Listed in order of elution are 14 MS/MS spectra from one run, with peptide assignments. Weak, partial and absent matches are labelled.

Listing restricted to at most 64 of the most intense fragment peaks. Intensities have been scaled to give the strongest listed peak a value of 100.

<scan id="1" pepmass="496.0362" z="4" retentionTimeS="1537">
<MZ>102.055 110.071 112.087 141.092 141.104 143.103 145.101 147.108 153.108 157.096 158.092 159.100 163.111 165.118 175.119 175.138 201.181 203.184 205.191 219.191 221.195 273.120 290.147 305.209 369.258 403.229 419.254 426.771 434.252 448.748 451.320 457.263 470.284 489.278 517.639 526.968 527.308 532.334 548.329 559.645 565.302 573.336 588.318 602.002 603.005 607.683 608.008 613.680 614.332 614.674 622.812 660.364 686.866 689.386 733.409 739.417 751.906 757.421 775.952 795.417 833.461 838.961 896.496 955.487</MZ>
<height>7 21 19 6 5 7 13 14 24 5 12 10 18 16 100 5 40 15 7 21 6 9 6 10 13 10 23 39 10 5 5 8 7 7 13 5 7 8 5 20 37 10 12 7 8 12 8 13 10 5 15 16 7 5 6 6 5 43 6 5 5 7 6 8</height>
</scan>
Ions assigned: {"y(1)": 175.119, "y(2)": 290.147, "y(3)": 403.229, "y(5)": 573.336, "y(6)": 660.364, "y(7)": 757.421, "y(8)++": 457.263, "y(10)++": 565.302, "y(11)++": 622.812, "b(1)++": 369.258, "b(2)++": 426.771, "b(3)++": 470.284, "b(8)++": 733.409, "b(8)+++": 489.278, "b(9)+++": 526.968, "b(11)+++": 603.005, "y(1)-NH3": 158.092, "y(2)-NH3": 273.120, "y(7)-H2O": 739.417, "y(8)-NH3": 896.496, "y(8)-NH3++": 448.748, "immonium E": 102.055, "immonium R-NH3": 112.087, "cleaved tag": 305.209, "b(9)+++ iso1": 527.308}
Likeliest peptide: [iTRAQ8plex]-K[iTRAQ8plex]DSERPSGILDR - 99%
Cleavages seen: 11 of 11
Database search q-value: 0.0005

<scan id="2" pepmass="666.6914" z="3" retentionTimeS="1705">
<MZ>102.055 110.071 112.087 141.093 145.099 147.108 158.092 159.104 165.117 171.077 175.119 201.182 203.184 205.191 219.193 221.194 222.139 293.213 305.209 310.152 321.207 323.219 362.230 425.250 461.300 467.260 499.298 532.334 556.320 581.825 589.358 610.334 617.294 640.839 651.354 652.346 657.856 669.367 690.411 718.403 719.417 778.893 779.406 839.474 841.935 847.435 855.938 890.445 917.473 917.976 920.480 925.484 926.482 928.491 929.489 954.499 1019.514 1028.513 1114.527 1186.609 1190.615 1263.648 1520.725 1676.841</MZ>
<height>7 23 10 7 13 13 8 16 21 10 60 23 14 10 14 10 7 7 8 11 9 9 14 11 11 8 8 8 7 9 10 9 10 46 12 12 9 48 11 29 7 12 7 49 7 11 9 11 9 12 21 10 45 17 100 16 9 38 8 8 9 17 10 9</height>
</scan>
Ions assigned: {"y(1)": 175.119, "y(5)": 499.298, "y(6)": 556.320, "y(7)": 669.367, "y(9)": 839.474, "y(10)": 954.499, "y(13)++": 640.839, "b(1)": 362.230, "b(2)": 461.300, "b(3)": 532.334, "b(4)": 589.358, "b(5)": 718.403, "b(14)++": 778.893, "b(16)++": 855.938, "y(1)-NH3": 158.092, "y(4)-NH3": 425.250, "y(7)-NH3": 652.346, "y(13)-NH3": 1263.648, "a(5)": 690.411, "immonium E": 102.055, "immonium R-NH3": 112.087, "cleaved tag": 305.209}
Likeliest peptide: [iTRAQ8plex]-GVAGEP[Oxidation]GRDGLP[Oxidation]GGPGLR - 70%

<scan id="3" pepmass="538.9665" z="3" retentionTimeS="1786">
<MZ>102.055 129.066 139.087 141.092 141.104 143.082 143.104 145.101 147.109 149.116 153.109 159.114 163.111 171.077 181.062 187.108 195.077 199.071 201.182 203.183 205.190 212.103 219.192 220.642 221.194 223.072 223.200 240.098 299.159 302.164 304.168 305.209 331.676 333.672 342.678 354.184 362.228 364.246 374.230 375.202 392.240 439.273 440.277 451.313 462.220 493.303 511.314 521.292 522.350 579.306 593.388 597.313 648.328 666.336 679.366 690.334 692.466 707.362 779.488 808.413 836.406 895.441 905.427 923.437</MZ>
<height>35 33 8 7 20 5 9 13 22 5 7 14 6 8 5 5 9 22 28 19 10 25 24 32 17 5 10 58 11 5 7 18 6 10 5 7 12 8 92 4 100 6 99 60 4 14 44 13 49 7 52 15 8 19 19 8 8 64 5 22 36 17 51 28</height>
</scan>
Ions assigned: {"y(1)": 451.313, "y(2)": 522.350, "y(3)": 593.388, "y(5)": 779.488, "b(3)": 707.362, "b(4)": 836.406, "b(5)": 923.437, "b(3)-NH3": 690.334, "b(5)-H2O": 905.427, "a(3)": 679.366, "a(4)": 808.413, "a(5)": 895.441, "immonium E": 102.055, "cleaved tag": 305.209}
Likeliest peptide: [iTRAQ8plex]-Q[Ammonia-loss]QYESVAAK[iTRAQ8plex] - 35%; else [iTRAQ8plex]-QQ[Ammonia-loss]YESVAAK[iTRAQ8plex] - 35%

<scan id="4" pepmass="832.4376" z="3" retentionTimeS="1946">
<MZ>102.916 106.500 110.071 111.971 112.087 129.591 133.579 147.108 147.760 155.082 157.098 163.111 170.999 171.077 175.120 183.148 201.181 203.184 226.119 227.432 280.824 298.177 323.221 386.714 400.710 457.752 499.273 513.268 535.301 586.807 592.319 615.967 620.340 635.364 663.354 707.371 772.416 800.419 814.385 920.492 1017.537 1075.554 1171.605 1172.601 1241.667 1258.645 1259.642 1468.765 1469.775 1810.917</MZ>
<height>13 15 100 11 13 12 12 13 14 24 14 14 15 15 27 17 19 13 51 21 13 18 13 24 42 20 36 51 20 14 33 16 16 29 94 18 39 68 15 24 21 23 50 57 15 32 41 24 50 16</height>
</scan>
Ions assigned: {"y(1)": 175.120, "y(6)": 620.340, "y(7)": 707.371, "y(10)": 920.492, "y(11)": 1017.537, "y(13)": 1171.605, "y(14)": 1258.645, "y(16)": 1468.765, "b(2)": 535.301, "b(3)": 592.319, "b(4)": 663.354, "b(5)": 800.419, "b(5)++": 400.710, "b(7)++": 513.268, "a(4)": 635.364, "internal PG": 155.082, "internal GV": 157.098, "internal PQ": 226.119, "internal PIS": 298.177, "immonium H": 110.071, "immonium R-NH3": 112.087, "y(13) iso1": 1172.601, "y(14) iso1": 1259.642, "y(16) iso1": 1469.775}
Likeliest peptide: [iTRAQ8plex]-TEGAHPQPISPGPGGVSSSALSR selected as M+2 - 99%
Cleavages seen: 12 of 22
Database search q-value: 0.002

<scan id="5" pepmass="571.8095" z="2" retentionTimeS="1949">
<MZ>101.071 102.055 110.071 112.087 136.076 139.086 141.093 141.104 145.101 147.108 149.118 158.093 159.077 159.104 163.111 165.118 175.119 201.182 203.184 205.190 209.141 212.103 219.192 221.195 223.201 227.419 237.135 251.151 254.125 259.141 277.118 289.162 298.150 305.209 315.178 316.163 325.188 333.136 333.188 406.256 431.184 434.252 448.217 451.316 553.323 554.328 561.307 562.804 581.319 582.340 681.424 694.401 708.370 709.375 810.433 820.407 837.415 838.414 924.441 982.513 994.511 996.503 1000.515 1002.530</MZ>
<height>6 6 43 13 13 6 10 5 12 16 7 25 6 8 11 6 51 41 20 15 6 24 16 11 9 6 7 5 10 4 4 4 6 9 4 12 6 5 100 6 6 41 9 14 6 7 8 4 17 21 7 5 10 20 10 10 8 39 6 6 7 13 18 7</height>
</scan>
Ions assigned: {"y(1)": 175.119, "y(3)": 333.188, "y(4)": 448.217, "y(5)": 561.307, "y(6)": 708.370, "b(1)": 434.252, "b(2)": 581.319, "b(3)": 694.401, "y(1)-NH3": 158.093, "y(2)-NH3": 259.141, "y(3)-H2O": 315.178, "y(3)-NH3": 316.163, "y(4)-NH3": 431.184, "a(1)": 406.256, "a(2)": 553.323, "precursor-NH3++": 562.804, "immonium E": 102.055, "immonium R-NH3": 112.087, "a(2) iso1": 554.328, "y(6) iso1": 709.375}
Likeliest peptide: [iTRAQ8plex]-EFLDGTR selected as M+1 - 98%
Cleavages seen: 5 of 6
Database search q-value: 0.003

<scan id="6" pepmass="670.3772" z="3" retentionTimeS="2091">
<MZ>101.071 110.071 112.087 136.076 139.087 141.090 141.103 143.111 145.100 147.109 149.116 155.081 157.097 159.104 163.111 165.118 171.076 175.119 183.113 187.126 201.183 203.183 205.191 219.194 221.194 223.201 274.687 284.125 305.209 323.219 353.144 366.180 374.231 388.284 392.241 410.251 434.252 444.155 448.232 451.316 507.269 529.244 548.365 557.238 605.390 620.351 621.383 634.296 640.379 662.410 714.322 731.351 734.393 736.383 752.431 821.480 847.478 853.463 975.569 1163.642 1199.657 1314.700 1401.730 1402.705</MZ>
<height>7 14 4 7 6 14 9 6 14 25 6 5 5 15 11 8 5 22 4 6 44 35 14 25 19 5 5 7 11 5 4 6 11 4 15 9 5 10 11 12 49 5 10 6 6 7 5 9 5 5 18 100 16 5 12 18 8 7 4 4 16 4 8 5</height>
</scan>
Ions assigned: {"y(1)": 175.119, "y(3)": 448.232, "y(5)": 634.296, "y(6)": 731.351, "y(6)++": 366.180, "y(7)": 1163.642, "y(10)++": 752.431, "b(1)": 392.241, "y(6)-NH3": 714.322, "internal PGE": 284.125, "internal PGEC[Carbamidomethyl]": 444.155, "internal PGEC[Carbamidomethyl]L": 557.238, "immonium R-NH3": 112.087}
Likeliest peptide: [iTRAQ8plex]-SNLNLK[iTRAQ8plex]PGEC[Carbamidomethyl]LR - 90%
Cleavages seen: 7 of 11
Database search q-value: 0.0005

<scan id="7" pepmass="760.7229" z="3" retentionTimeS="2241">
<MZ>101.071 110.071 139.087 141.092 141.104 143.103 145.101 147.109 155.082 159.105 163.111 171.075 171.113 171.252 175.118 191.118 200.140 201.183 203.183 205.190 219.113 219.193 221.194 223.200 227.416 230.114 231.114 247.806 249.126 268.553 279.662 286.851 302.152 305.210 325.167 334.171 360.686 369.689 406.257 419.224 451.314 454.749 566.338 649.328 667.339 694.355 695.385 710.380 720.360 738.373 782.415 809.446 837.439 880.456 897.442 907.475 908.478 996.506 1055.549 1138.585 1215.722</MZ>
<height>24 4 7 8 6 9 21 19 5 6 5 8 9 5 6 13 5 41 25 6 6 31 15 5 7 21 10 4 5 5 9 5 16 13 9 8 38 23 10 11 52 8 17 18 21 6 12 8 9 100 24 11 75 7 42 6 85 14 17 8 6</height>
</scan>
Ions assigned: {"y(1)": 451.314, "y(2)": 566.338, "y(3)": 695.385, "y(4)": 782.415, "y(5)": 897.442, "y(6)": 996.506, "b(1)": 406.257, "b(3)": 667.339, "b(4)": 738.373, "b(5)": 837.439, "b(6)": 908.478, "b(7)": 1055.549, "b(3)-H2O": 649.328, "b(4)-H2O": 720.360, "b(8)-H2O": 1138.585, "a(4)": 710.380, "a(5)": 809.446, "internal AV": 171.113, "internal AF-CO": 191.118, "internal AF": 219.113, "internal TQ": 230.114, "internal VAFT": 419.224, "immonium Q": 101.071, "cleaved tag": 305.210}
Likeliest peptide: [iTRAQ8plex]-TC[Carbamidomethyl]TAVAFTQVN[Deamidated]SEDK[iTRAQ8plex] - 90%
Cleavages seen: 12 of 14

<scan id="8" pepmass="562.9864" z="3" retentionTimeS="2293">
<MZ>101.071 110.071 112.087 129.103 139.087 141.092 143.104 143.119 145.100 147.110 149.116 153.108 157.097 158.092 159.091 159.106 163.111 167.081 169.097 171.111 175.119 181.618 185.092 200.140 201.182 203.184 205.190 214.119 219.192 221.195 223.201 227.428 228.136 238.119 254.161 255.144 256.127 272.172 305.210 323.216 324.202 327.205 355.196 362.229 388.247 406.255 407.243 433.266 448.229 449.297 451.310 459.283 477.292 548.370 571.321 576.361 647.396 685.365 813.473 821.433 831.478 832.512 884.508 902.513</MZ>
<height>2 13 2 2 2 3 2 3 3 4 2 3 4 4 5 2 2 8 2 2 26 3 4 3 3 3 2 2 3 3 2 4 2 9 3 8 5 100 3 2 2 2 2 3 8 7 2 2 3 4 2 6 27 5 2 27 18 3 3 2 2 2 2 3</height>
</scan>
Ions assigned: {"y(1)": 175.119, "y(2)": 272.172, "y(5)": 571.321, "y(6)": 685.365, "b(1)": 406.255, "b(2)": 477.292, "b(3)": 576.361, "b(4)": 647.396, "b(6)": 831.478, "b(7)": 902.513, "y(1)-NH3": 158.092, "y(2)-H2O": 254.161, "y(2)-NH3": 255.144, "y(3)-H2O++": 185.092, "b(2)-H2O": 459.283, "b(6)-H2O": 813.473, "b(7)-H2O": 884.508, "a(2)": 449.297, "a(3)": 548.370, "internal AP": 169.097, "internal AV": 171.111, "internal APS": 256.127, "internal VAPS": 355.196, "immonium R-NH3": 112.087, "cleaved tag": 305.210}
Likeliest peptide: [iTRAQ8plex]-TAVAPSAVNLADPR selected as M+1 - 99%
Cleavages seen: 10 of 13
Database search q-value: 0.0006

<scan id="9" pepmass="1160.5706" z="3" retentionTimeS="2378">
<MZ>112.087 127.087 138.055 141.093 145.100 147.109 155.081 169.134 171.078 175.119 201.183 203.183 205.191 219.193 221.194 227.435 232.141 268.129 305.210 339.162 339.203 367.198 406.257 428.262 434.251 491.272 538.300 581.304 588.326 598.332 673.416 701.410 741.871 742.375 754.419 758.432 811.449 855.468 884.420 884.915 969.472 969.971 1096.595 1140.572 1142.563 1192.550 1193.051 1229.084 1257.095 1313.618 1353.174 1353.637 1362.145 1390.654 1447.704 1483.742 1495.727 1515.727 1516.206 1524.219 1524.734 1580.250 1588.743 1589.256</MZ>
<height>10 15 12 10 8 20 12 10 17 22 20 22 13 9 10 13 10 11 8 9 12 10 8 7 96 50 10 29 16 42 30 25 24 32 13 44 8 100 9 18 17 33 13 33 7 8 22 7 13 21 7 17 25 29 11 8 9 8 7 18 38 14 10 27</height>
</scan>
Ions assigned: {"y(1)": 175.119, "y(2)": 232.141, "y(4)": 428.262, "y(6)": 598.332, "y(8)": 754.419, "y(9)": 855.468, "y(12)": 1140.572, "y(15)++": 741.871, "y(18)++": 884.420, "y(20)++": 969.472, "y(24)++": 1192.550, "b(1)": 434.251, "b(2)": 491.272, "b(3)": 588.326, "b(4)": 701.410, "b(5)": 758.432, "b(9)": 1096.595, "y(6)-NH3": 581.304, "b(13)-H2O": 1524.734, "a(1)": 406.257, "a(4)": 673.416, "internal GP-CO": 127.087, "internal GP": 155.081, "internal P[Oxidation]G": 171.078, "internal GPP[Oxidation]": 268.129, "internal VP[Oxidation]GP": 367.198, "immonium R-NH3": 112.087, "cleaved tag": 305.210, "y(15)++ iso1": 742.375, "y(18)++ iso1": 884.915, "y(20)++ iso1": 969.971}
Likeliest peptide: [iTRAQ8plex]-EGPLGPP[Oxidation]GAP[Oxidation]GFEGLP[Oxidation]GDRGEP[Oxidation]GDTGVP[Oxidation]GPVGR - 65%

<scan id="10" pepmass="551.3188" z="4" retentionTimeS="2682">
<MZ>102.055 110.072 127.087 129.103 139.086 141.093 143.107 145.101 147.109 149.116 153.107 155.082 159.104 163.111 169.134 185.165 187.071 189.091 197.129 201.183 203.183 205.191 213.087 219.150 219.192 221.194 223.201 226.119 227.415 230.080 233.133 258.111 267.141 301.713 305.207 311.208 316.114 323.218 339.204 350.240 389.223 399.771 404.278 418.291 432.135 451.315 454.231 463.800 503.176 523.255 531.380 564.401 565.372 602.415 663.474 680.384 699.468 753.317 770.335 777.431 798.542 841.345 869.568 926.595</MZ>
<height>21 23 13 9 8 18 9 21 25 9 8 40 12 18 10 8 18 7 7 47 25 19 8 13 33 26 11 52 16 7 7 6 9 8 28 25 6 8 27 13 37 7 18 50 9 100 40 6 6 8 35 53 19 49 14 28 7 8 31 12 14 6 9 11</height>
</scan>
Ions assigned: {"y(1)": 451.315, "y(3)": 680.384, "y(4)": 777.431, "y(4)++": 389.223, "b(1)": 418.291, "b(2)": 531.380, "b(3)": 602.415, "b(4)": 699.468, "b(5)": 798.542, "b(6)": 869.568, "b(7)": 926.595, "internal GEE": 316.114, "internal APVA": 339.204, "internal PVAGE": 454.231, "immonium E": 102.055}
Likeliest peptide: [iTRAQ8plex]-LIAPVAGEEGAIPNN[Deamidated]K[iTRAQ8plex] - 65%; else [iTRAQ8plex]-LIAPVAGEEGAIPN[Deamidated]NK[iTRAQ8plex] - 25%

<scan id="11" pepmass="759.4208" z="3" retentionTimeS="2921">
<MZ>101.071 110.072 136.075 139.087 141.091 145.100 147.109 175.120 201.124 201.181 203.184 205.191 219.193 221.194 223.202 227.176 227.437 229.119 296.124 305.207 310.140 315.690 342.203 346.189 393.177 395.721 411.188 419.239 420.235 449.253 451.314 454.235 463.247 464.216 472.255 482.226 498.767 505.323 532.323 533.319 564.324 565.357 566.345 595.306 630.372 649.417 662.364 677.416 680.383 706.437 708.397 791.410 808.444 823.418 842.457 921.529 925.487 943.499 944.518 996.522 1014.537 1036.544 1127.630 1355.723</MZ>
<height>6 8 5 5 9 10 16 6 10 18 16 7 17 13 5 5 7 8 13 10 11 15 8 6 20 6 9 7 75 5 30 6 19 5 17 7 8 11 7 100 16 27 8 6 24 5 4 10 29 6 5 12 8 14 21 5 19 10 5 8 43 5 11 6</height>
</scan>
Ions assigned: {"y(1)": 451.314, "y(2)": 565.357, "y(3)": 680.383, "y(4)": 808.444, "y(5)": 921.529, "y(6)": 1036.544, "b(1)": 420.235, "b(2)": 533.319, "b(3)": 630.372, "b(5)": 842.457, "b(6)": 943.499, "b(7)": 1014.537, "b(8)": 1127.630, "b(10)": 1355.723, "y(4)-NH3": 791.410, "b(6)-H2O": 925.487, "b(7)-H2O": 996.522, "a(2)": 505.323, "internal LL": 227.176, "internal PPD": 310.140, "internal PPDT": 411.188, "internal PPDTAL": 595.306, "immonium Q": 101.071}
Likeliest peptide: [iTRAQ8plex]-DLPPDTALLDLQN[Deamidated]NK[iTRAQ8plex] - 85%; else [iTRAQ8plex]-DLPPDTALLDLQNN[Deamidated]K[iTRAQ8plex] - 10%
Cleavages seen: 13 of 14
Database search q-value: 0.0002

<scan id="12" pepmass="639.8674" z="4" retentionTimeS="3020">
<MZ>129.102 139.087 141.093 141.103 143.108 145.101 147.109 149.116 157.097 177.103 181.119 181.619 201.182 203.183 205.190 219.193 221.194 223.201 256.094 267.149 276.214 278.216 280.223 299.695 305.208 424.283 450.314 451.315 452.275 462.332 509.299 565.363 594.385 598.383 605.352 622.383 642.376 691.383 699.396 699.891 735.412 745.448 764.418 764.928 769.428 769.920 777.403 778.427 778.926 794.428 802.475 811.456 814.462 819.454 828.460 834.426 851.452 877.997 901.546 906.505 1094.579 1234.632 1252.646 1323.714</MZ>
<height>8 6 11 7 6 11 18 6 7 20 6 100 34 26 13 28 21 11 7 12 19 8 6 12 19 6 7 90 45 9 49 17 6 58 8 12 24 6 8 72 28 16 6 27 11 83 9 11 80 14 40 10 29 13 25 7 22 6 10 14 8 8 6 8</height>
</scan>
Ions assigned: {"y(1)": 451.315, "y(2)": 598.383, "y(2)++": 299.695, "y(3)": 745.448, "y(4)": 802.475, "y(5)": 901.546, "b(1)": 452.275, "b(2)": 565.363, "b(4)": 851.452, "b(5)++": 642.376, "b(6)++": 699.891, "b(7)++": 735.412, "b(8)++": 778.926, "b(9)++": 828.460, "b(10)++": 877.997, "b(11)++": 906.505, "b(4)-NH3": 834.426, "b(6)-NH3++": 691.383, "b(8)-H2O++": 769.920, "b(9)-H2O++": 819.454, "a(1)": 424.283, "internal VG-CO": 129.102, "internal VG": 157.097, "internal D[Carbamidomethyl]K[iTRAQ8plex]": 605.352, "cleaved tag": 305.208}
Likeliest peptide: [iTRAQ8plex]-FIND[Carbamidomethyl]K[iTRAQ8plex]DASVVGFFK[iTRAQ8plex] - 70%

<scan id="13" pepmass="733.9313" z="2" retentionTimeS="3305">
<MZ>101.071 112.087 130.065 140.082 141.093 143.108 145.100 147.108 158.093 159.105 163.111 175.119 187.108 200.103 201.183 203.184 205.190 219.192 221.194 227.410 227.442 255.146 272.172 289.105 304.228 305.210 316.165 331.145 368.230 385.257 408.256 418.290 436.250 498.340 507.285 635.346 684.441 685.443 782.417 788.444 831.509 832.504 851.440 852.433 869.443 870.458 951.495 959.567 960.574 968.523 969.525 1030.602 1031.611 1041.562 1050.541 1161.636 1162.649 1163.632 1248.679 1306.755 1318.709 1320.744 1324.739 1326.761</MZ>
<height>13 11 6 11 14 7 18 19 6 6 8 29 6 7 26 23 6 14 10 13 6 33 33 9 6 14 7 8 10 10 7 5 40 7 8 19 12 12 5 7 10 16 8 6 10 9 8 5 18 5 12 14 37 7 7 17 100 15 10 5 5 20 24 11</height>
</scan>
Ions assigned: {"y(1)": 175.119, "y(2)": 272.172, "y(3)": 385.257, "y(4)": 498.340, "y(6)": 684.441, "y(7)": 831.509, "y(8)": 959.567, "y(9)": 1030.602, "b(1)": 436.250, "b(2)": 507.285, "b(3)": 635.346, "b(4)": 782.417, "b(5)": 869.443, "b(6)": 968.523, "y(1)-NH3": 158.093, "y(2)-NH3": 255.146, "y(3)-NH3": 368.230, "b(5)-H2O": 851.440, "b(5)-NH3": 852.433, "b(6)-NH3": 951.495, "a(1)": 408.256, "immonium Q": 101.071, "immonium R-NH3": 112.087, "y(6) iso1": 685.443, "y(7) iso1": 832.504, "y(8) iso1": 960.574, "b(6) iso1": 969.525, "y(9) iso1": 1031.611}
Likeliest peptide: [iTRAQ8plex]-MAQFSVLLPR selected as M+1 - 99%
Cleavages seen: 9 of 9
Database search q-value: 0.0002

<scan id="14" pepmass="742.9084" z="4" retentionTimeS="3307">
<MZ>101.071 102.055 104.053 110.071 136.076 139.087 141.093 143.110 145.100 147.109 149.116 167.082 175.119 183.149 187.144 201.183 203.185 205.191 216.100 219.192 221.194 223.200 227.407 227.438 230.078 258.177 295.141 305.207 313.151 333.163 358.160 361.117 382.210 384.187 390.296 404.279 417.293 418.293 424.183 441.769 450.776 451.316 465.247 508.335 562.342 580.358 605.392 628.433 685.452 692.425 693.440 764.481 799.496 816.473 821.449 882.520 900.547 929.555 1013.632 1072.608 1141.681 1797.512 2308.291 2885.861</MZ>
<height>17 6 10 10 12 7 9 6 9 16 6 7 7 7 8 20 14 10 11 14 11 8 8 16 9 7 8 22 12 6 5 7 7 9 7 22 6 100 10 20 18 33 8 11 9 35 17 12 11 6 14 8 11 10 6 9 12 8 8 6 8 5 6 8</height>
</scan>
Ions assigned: {"y(1)": 451.316, "y(2)": 580.358, "y(3)": 693.440, "y(4)": 764.481, "b(1)": 418.293, "b(3)": 628.433, "b(4)": 685.452, "b(5)": 799.496, "b(6)": 900.547, "b(7)": 1013.632, "b(8)": 1141.681, "y(2)-H2O": 562.342, "b(6)-H2O": 882.520, "a(1)": 390.296, "internal QPS-H2O": 295.141, "internal QPS": 313.151, "internal MND": 361.117, "internal PSQA": 384.187, "immonium Q": 101.071, "immonium E": 102.055, "immonium M": 104.053}
Likeliest peptide: [iTRAQ8plex]-LPIGNTIQPSQAATFMNDAIEK[iTRAQ8plex] selected as M+1 - 95%
Cleavages seen: 11 of 21
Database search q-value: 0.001

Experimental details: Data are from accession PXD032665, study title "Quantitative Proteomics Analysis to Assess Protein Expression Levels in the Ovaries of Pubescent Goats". Species of origin: Capra hircus. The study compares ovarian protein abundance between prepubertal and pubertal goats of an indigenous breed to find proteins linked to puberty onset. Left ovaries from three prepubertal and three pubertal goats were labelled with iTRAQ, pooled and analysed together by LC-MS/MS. The sample: strain: Anhui white goat; material: ovary; itraq mix: prepubertal and pubertal ovaries. The protease here was trypsin. Which instrument? Q Exactive HF.